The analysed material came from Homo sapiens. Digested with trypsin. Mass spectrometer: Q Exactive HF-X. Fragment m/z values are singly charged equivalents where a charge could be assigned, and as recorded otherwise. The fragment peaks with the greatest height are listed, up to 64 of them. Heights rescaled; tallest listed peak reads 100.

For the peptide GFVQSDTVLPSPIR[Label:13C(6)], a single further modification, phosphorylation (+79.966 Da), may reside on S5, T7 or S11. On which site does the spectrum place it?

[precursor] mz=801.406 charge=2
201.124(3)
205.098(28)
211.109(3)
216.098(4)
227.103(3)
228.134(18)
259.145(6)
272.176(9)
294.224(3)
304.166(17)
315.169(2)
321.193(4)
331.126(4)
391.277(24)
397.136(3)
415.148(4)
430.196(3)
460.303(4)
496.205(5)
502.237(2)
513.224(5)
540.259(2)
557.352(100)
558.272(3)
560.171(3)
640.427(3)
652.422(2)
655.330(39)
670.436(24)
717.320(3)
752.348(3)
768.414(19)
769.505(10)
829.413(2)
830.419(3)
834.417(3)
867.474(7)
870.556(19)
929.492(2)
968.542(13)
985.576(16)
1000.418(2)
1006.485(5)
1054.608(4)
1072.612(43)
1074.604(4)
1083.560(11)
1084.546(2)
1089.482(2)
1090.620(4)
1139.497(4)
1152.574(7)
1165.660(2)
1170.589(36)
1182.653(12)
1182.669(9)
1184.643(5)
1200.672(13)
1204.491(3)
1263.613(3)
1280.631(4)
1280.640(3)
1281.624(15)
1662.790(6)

With the modification on S11 there is a fit to y5 at 655.330, y6 at 768.414 and y7 at 867.474; with it on T7 there is not. The signal assigned to y5 at 655.330, y6 at 768.414 and y9 at 1083.560 is compatible with S11 and not with S5. The peptide is GFVQSDTVLPS[Phospho]PIR[Label:13C(6)]; the site is S11.

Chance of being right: 0.99
Ion assignments: 294.224 y2 | 391.277 y3 | 558.272 y4 | 655.330 y5 | 768.414 y6 | 867.474 y7 | 1083.560 y9 | 1170.589 y10 | 205.098 b2 | 304.166 b3 | 460.303 y4-H3PO4 | 540.259 y4-H2O | 557.352 y5-H3PO4 | 670.436 y6-H3PO4 | 769.505 y7-H3PO4 | 870.556 y8-H3PO4 | 985.576 y9-H3PO4 | 1072.612 y10-H3PO4 | 1152.574 y10-H2O | 1200.672 y11-H3PO4 | 1280.631 y11-H2O | 1281.624 y11-NH3 | 717.320 b7-H2O | 201.124 int TV | 216.098 int QS | 228.134 int VQ | 315.169 int VQS | 331.126 int QSD | 430.196 int VQSD